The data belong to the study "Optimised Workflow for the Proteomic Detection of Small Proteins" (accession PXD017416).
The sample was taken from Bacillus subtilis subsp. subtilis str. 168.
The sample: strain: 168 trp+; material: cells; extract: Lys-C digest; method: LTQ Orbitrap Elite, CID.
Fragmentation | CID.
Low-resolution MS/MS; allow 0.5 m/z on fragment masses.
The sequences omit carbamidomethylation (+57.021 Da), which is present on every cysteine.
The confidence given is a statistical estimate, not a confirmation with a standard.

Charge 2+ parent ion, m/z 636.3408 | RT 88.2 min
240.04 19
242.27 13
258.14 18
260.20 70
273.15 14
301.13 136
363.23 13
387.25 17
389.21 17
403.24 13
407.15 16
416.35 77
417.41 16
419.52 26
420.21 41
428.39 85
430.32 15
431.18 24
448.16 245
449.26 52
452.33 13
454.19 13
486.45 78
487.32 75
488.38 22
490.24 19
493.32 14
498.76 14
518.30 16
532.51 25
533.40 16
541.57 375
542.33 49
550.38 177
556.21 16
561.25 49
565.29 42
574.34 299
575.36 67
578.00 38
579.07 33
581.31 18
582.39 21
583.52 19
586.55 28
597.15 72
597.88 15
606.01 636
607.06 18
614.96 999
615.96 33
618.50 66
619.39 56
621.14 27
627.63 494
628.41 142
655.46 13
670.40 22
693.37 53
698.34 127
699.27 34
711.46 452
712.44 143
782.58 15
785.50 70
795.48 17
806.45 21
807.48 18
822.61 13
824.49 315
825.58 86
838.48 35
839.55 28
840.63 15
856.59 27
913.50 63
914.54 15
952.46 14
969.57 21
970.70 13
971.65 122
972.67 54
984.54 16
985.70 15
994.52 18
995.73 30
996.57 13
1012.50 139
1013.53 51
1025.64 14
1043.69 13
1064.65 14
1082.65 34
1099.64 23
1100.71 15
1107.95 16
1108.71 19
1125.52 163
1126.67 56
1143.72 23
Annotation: 260.20 [y2], 301.13 [b2], 416.35 [y4], 417.41 [y4 iso1], 420.21 [a3], 431.18 [b3-NH3], 448.16 [b3], 449.26 [b3 iso1], 486.45 [y9(2+)], 541.57 [y10-H2O(2+)], 550.38 [y10(2+)], 561.25 [b4], 574.34 [y6], 575.36 [y6 iso1], 627.63 [parent-H2O(2+)], 693.37 [y7-H2O], 698.34 [b5], 699.27 [b5 iso1], 711.46 [y7], 712.44 [y7 iso1], 785.50 [b6], 806.45 [y8-H2O], 824.49 [y8], 825.58 [y8 iso1], 838.48 [b7-H2O], 913.50 [b8], 914.54 [b8 iso1], 971.65 [y9], 972.67 [y9 iso1], 1012.50 [b9], 1013.53 [b9 iso1], 1082.65 [y10-NH3], 1099.64 [y10], 1100.71 [y10 iso1], 1125.52 [b10], 1126.67 [b10 iso1]
Rank 1: (+43.01)-EQFLHSAGVLK, 90%
Modifications: carbamylation on the N-terminus | Calculated monoisotopic mass: 1270.6670 Da | Mass error: +0.0 ppm | Share of listed intensity explained: 57% | Bond coverage: 10 of 10 | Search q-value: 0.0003 | Protein match: L-lactate dehydrogenase (ldh, P13714) | Position in protein: 297-307 | Measured neutral mass: 1270.667 Da | Residues the ladder does not order: none